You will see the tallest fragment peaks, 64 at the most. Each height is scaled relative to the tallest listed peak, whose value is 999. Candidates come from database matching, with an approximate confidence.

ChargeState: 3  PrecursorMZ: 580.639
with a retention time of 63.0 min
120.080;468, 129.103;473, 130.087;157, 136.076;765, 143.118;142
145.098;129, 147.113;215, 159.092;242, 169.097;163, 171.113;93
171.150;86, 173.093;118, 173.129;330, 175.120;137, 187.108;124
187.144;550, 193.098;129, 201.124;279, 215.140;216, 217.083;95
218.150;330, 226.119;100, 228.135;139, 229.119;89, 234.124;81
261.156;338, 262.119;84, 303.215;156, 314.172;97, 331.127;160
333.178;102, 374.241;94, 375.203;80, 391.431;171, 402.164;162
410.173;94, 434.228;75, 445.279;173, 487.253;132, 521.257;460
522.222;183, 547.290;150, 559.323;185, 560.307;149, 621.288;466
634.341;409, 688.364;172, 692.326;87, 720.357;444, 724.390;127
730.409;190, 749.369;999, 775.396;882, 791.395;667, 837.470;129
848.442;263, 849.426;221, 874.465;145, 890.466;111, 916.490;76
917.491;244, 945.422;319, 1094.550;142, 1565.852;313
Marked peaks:
147.11,y(1) +K
261.16,y(2) +N
374.24,y(3) +L
445.28,y(4) +A
559.32,y(5) +N
688.36,y(6) +E
775.40,y(7) +S
874.47,y(8) +V
1094.55,y(10) +GY
173.09,b(2) +TA
547.29,b(5) +INF
129.10,y(1)-H2O
130.09,y(1)-NH3
145.10,a(2)
331.13,internal-SEN
375.20,internal-INF
402.16,internal-SENA
120.08,Imm-F
136.08,Imm-Y
Potential peptides:
- TAINFVGYVSENALNK [99%]
PTMs: none | Elemental formula: C78H122N20O25 | Backbone bonds with an ion: 11 of 15 | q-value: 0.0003 | Measured neutral mass: 1738.895 Da | Order not shown by the fragments: T1-A2, I3-F5, G7-Y8
Looks chimeric with: DKYDVVAVVDLSTDAK, 3+, precursor 579.97. Ions: y(2) 218.15, y(3) 333.18, y(4) 434.23, y(5) 521.26, b(4) 522.22, b(5) 621.29, y(6) 634.34, b(6) 720.36, y(7) 749.37, b(7) 791.40, y(8) 848.44, b(8) 890.47

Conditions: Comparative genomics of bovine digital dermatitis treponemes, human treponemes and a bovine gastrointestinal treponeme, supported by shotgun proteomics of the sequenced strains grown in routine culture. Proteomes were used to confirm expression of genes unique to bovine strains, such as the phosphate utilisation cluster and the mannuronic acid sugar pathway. Recorded for this sample: organism: Treponema phagedenis; material: cell pellet. The digest was prepared with trypsin. Acquired on Q Exactive.